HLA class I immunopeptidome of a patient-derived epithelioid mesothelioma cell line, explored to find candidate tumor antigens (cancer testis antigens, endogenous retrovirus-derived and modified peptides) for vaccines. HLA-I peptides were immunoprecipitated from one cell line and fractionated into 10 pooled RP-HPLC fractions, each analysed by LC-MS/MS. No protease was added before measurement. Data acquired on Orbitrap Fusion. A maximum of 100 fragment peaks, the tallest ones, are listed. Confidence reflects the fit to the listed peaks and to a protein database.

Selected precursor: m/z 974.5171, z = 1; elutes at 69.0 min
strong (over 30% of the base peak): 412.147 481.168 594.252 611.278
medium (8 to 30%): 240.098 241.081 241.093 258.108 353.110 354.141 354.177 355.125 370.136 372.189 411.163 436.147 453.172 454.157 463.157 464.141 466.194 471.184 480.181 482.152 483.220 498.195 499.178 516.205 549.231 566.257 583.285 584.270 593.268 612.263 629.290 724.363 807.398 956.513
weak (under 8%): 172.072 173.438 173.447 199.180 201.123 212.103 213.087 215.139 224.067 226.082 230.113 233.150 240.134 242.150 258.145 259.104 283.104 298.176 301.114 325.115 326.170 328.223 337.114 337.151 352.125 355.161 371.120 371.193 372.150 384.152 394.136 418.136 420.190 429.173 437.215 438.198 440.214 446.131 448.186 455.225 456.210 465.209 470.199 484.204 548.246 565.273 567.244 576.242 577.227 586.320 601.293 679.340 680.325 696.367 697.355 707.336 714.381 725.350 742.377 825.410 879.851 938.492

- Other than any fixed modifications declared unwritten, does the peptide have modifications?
  No, nothing to report.

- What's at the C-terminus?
  Leucine or isoleucine (L/I)

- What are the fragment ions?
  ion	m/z
y2 +TI	233.150
b2 +QE	258.108
b3 +N	372.150
b4 +G	429.173
b5 +S	516.205
b6 +L	629.290
b7 +I	742.377
y2-H2O	215.139
y3-H2O	328.223
b4-H2O	411.163
b4-NH3	412.147
b5-H2O	498.195
b5-NH3	499.178
b6-H2O	611.278
b6-NH3	612.263
b7-H2O	724.363
b7-NH3	725.350
b8-H2O	825.410
a2	230.113
a6	601.293
a7	714.381
precursor-H2O	956.513
int. GSL-H2O	240.134
int. NGS-H2O	241.093
int. GSL	258.145
int. NGS	259.104
int. ENG-H2O	283.104
int. ENG	301.114
int. NGSL	372.189

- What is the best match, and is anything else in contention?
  {"QENGSLITI": "99%"}

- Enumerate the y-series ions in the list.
  y2.

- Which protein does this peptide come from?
  Autophagy-related protein 9A (ATG9A, Q7Z3C6), residues 127 to 135.